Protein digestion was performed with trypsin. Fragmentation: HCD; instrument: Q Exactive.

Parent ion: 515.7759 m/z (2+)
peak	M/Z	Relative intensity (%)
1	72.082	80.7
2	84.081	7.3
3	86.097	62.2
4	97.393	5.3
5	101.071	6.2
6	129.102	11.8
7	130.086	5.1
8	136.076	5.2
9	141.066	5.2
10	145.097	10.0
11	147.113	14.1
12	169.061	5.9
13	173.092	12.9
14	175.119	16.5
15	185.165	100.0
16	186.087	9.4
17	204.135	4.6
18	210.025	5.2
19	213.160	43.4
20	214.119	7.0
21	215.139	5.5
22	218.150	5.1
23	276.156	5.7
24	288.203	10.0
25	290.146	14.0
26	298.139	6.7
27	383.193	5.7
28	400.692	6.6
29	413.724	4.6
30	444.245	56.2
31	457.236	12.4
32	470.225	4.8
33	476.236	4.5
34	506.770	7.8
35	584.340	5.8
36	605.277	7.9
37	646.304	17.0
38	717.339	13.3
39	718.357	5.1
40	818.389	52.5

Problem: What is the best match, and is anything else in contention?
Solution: VLTASDPAEK [very high]

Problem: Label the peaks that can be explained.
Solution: 72.082 [V immonium], 84.081 [K-NH3 immonium], 86.097 [L/I immonium], 129.102 [y1-H2O], 130.086 [y1-NH3], 145.097 [int. TA-CO], 147.113 [y1], 173.092 [int. TA], 185.165 [a2], 213.160 [b2], 215.139 [int. LT], 276.156 [y2], 298.139 [int. PAE], 400.692 [y8-H2O++], 444.245 [y4], 457.236 [y9-H2O++], 506.770 [p-H2O++], 646.304 [y6], 717.339 [y7], 818.389 [y8]